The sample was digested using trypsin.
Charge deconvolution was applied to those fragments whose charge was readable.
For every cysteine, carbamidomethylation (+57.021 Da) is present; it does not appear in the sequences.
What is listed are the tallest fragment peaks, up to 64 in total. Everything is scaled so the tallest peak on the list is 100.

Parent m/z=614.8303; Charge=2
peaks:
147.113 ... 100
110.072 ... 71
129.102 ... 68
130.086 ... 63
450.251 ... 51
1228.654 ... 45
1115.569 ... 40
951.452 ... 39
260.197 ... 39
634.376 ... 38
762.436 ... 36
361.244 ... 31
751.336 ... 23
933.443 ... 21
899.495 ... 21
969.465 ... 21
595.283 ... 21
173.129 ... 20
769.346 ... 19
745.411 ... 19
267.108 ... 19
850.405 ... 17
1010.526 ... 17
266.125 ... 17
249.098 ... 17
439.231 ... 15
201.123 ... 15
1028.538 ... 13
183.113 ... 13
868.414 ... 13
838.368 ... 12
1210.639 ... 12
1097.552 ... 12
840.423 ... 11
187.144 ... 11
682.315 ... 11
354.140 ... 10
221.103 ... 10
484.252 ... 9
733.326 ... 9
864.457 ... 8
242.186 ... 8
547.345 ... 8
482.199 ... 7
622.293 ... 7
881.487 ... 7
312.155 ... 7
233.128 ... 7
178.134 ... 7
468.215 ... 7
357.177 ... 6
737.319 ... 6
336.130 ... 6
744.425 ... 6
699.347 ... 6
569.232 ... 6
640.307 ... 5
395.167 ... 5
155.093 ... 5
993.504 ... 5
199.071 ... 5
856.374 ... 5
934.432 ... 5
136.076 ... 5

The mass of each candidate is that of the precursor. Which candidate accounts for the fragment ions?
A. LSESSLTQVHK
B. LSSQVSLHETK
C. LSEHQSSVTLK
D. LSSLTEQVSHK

Answer: C

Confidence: 99%
Fragment annotation: 147.11 y1, 260.20 y2, 361.24 y3, 547.35 y5, 634.38 y6, 762.44 y7, 899.50 y8, 450.25 y8(2+), 1028.54 y9, 1115.57 y10, 201.12 b2, 595.28 b5, 682.32 b6, 769.35 b7, 868.41 b8, 969.47 b9, 129.10 y1-H2O, 130.09 y1-NH3, 242.19 y2-H2O, 744.43 y7-H2O, 745.41 y7-NH3, 881.49 y8-H2O, 1010.53 y9-H2O, 1097.55 y10-H2O, 183.11 b2-H2O, 312.16 b3-H2O, 751.34 b7-H2O, 850.41 b8-H2O, 951.45 b9-H2O, 173.13 a2, 840.42 a8, 1228.65 precursor, 249.10 int EH-H2O, 266.13 int HQ, 267.11 int EH, 336.13 int SEH-H2O, 354.14 int SEH, 395.17 int EHQ, 482.20 int SEHQ, 110.07 immonium H